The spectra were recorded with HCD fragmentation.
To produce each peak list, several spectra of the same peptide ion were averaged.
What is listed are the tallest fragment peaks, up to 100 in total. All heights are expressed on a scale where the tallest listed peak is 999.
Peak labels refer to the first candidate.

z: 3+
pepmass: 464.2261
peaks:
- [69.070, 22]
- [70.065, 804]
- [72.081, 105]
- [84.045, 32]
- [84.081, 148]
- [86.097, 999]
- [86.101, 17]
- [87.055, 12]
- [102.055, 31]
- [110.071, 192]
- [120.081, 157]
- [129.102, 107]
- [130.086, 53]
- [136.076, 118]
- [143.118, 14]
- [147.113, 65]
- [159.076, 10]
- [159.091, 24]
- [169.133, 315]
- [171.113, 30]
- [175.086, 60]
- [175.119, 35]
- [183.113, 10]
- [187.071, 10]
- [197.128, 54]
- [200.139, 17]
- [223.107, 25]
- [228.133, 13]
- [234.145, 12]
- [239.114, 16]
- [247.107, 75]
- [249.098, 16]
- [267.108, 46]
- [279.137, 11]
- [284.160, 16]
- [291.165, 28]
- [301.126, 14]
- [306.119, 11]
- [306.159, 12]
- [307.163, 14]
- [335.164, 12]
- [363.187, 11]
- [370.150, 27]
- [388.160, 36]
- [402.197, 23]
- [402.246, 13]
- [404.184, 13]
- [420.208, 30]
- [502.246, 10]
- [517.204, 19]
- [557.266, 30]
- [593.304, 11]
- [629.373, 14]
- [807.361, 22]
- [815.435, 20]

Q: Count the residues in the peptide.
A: It has 12 residues.

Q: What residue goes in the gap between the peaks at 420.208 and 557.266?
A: The gap comes to 137.058. The residue that fits is histidine (H), residue mass 137.059.

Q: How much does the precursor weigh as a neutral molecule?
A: It is 1389.656 Da, since (m/z − 1.00728) × 3 gives that value.

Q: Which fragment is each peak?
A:
147.11  y1
234.15  y2
291.17  y3
420.21  y4
557.27  y5
279.14  y5++
807.36  y7
404.18  y7++
502.25  y9++
335.16  y9+++
129.10  y1-H2O
130.09  y1-NH3
402.20  y4-H2O
84.05  a1
247.11  a2
159.08  int(EG-CO)
169.13  int(PV-CO)
187.07  int(EG)
197.13  int(PV)
239.11  int(HE-CO)
249.10  int(HE-H2O)
267.11  int(HE)
284.16  int(PVS)
301.13  int(YH)
370.15  int(SYH-H2O)
388.16  int(SYH)
517.20  int(SYHE)
70.07  imm(P)
72.08  imm(V)
84.08  imm(K-NH3)
86.10  imm(L/I)
102.06  imm(E)
110.07  imm(H)
136.08  imm(Y)

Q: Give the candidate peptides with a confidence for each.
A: E(-18.01)YLPVSYHEGSK (prob. 0.99)